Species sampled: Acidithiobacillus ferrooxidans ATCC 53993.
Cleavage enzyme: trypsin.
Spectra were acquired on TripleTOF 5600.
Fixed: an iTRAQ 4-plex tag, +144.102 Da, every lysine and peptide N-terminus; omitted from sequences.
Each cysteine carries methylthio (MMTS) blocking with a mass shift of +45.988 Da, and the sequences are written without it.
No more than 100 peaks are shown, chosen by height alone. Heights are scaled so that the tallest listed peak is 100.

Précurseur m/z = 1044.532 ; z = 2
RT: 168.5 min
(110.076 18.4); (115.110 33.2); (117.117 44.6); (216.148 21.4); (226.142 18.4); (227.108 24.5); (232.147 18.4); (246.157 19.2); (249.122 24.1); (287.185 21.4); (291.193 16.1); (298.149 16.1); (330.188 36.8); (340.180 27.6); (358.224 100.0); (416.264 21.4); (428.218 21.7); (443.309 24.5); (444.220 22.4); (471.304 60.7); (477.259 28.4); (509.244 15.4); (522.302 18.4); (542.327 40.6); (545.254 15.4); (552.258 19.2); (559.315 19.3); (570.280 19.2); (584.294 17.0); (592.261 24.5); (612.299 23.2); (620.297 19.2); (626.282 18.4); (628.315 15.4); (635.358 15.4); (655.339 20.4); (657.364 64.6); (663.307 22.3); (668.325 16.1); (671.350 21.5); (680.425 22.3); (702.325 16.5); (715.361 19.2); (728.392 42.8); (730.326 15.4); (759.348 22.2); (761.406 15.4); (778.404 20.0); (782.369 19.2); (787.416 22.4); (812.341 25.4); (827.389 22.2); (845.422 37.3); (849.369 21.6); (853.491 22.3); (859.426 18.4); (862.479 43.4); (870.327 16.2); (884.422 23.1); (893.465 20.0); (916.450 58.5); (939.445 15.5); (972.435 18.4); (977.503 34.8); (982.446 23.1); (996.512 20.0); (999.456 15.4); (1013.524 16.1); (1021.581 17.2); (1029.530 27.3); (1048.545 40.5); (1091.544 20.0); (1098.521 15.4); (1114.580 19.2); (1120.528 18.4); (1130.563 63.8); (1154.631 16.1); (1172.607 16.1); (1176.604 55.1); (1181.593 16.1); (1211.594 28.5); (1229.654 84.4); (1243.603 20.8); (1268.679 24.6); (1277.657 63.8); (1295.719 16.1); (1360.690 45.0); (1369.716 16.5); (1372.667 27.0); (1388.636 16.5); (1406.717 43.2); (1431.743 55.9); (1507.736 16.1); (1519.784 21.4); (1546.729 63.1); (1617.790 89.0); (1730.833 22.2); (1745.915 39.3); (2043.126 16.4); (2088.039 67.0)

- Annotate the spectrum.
  845.42,y8
916.45,y9
1029.53,y10
1130.56,y11
1229.65,y12
1360.69,y13
1431.74,y14
1546.73,y15
1617.79,y16
216.15,b1
287.19,b2
358.22,b3
471.30,b4
657.36,b6
728.39,b7
827.39,y8-H2O
1154.63,b11-H2O
443.31,a4
115.11,reporter ion
117.12,reporter ion

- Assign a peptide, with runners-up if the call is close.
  {"AAALADAMVTIALQAGEDGR": "99%"}

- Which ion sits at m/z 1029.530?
  The ion y10 gives the peak at m/z 1029.530; it corresponds to the last 10 residues (IALQAGEDGR), charge 1+.

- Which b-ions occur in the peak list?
  b1, b2, b3, b4, b6 and b7.

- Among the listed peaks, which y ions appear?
  y8, y9, y10, y11, y12, y13, y14, y15 and y16.

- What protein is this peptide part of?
  Large ribosomal subunit protein bL9 (rplI, B5EP97), residues 69 to 88.